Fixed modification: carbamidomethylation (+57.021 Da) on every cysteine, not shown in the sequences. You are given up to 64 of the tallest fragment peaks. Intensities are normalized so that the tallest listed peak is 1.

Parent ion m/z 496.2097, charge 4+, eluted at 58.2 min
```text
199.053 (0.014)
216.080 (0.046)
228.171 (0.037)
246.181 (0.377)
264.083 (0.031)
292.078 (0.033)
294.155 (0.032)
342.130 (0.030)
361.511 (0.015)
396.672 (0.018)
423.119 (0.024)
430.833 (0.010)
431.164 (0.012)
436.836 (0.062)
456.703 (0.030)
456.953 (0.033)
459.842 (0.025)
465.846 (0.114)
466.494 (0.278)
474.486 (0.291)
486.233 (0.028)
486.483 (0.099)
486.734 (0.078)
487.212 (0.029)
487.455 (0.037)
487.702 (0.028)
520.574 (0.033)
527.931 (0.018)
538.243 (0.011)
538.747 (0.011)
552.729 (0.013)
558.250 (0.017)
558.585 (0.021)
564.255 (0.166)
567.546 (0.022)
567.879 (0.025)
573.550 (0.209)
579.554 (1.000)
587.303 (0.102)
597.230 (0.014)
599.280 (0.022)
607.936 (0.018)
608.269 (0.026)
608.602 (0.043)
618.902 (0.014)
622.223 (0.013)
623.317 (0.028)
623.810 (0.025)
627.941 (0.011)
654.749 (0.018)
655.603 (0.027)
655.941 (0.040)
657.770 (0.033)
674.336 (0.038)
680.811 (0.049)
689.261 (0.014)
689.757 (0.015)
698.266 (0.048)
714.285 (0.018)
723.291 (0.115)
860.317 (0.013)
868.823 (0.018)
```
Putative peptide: CMMAQYN[Deamidated]RHDSPEDVK
Assignment confidence: 0.95
Modifications: deamidation on N7; Elemental formula: C80H124N24O29S3; Calculated mass: 1980.8128 Da; Share of listed intensity explained: 58%; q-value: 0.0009
Annotated peaks:
228.171 → y2-H2O
246.181 → y2
264.083 → a2
292.078 → b2
294.155 → y5++
342.130 → int(PED)
361.511 → y9+++
423.119 → b3
436.836 → b10+++
465.846 → b11+++
520.574 → y13+++
564.255 → y14+++
579.554 → b14+++
587.303 → y5
597.230 → b9++
599.280 → y10++
607.936 → y15+++
608.269 → y15+++ isotope
608.602 → y15+++ 2nd isotope
654.749 → b10++
674.336 → y6
680.811 → y11++
689.261 → b11-H2O++
689.757 → b11-NH3++
698.266 → b11++
860.317 → b14-NH3++
868.823 → b14++

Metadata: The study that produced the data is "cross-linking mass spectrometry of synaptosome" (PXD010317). Taxon: Mus musculus. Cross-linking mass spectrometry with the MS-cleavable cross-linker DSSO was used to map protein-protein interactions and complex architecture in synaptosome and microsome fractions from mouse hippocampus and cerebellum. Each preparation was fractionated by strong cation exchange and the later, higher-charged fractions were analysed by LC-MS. Sample details: run type: fraction series; strain: C57BL/6; material: hippocampus; extract: synaptosome fraction; treatment: DSSO cross-linking; fraction: SCX fraction 19. Digestion protease: trypsin. How were the spectra acquired? On LTQ Orbitrap Elite, using CID.